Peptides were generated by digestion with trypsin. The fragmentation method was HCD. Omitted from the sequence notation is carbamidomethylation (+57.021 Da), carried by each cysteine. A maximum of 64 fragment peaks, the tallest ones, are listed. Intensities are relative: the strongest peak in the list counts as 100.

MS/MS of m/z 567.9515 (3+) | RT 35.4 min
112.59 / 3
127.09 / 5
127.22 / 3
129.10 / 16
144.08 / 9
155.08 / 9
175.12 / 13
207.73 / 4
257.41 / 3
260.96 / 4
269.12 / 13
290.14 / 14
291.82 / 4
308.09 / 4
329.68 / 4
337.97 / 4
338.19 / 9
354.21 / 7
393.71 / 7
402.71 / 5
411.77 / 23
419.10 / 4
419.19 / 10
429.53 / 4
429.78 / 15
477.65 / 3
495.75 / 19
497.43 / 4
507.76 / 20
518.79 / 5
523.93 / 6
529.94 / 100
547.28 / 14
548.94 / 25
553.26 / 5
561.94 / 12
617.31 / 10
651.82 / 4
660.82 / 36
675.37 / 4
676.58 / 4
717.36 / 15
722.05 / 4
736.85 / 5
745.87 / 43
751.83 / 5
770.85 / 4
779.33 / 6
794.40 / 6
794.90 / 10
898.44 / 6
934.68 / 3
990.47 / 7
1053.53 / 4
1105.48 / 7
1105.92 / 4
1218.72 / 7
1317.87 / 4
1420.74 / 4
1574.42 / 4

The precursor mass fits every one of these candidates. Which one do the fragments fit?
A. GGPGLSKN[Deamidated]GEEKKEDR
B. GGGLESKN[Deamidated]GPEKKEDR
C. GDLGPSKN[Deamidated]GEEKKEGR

The answer is A, GGPGLSKN[Deamidated]GEEKKEDR.

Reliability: 0.99
Explained peaks:
m/z 175.12: y1
m/z 290.14: y2
m/z 419.19: y3
m/z 547.28: y4
m/z 675.37: y5
m/z 338.19: y5++
m/z 402.71: y6++
m/z 990.47: y8
m/z 495.75: y8++
m/z 553.26: y9++
m/z 617.31: y10++
m/z 660.82: y11++
m/z 717.36: y12++
m/z 745.87: y13++
m/z 794.40: y14++
m/z 529.94: y14+++
m/z 548.94: y15+++
m/z 269.12: b4
m/z 329.68: y5-NH3++
m/z 393.71: y6-H2O++
m/z 651.82: y11-H2O++
m/z 561.94: prec-H2O+++
m/z 127.09: GP-CO internal
m/z 155.08: GP internal
m/z 794.90: y14++ iso1